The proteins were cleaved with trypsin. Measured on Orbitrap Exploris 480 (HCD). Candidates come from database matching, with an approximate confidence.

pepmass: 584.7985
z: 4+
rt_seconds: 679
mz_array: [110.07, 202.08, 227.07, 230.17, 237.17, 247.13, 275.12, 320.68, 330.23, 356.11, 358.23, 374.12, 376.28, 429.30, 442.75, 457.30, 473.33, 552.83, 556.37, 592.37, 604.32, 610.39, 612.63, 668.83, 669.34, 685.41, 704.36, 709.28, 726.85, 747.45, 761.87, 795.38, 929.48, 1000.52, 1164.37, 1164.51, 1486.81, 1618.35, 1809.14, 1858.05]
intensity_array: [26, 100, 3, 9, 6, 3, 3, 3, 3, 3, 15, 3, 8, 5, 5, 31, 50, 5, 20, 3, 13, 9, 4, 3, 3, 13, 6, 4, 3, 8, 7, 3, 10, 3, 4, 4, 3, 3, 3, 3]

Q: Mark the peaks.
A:
376.28	y(1) +K(+229.16)
473.33	y(2) +P
237.17	y(2)++
610.39	y(3) +H
747.45	y(4) +H
442.75	y(5)++ +H
604.32	y(8)++ +GEH
668.83	y(9)++ +E
704.36	y(10)++ +A
761.87	y(11)++ +D
358.23	b(1) +(+229.16)-Q
457.30	b(2) +V
556.37	b(3) +V
685.41	b(4) +E
929.48	b(6) +ED
1000.52	b(7) +A
726.85	b(11)++
592.37	y(3)-H2O
330.23	a(1)
429.30	a(2)
247.13	internal HH-CO
275.12	internal HH
356.11	internal EED-H2O
374.12	internal EED
110.07	immonium H
230.17	intact tag
669.34	y(9)++ isotope

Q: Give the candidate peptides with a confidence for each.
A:
- (+229.16)-QVVEEDAEGEHHHHPK(+229.16) - 99%

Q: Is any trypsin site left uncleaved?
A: Missed cleavages: none.

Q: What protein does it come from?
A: Trigger factor (EG352_10870, A0AAD0YSS9, Chryseobacterium indologenes), residues 170 to 185 (other genes whose proteins hold it: 5).

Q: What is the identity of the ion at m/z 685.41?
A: At m/z 685.41: b(4), corresponding to the first 4 residues (QVVE), charge 1+.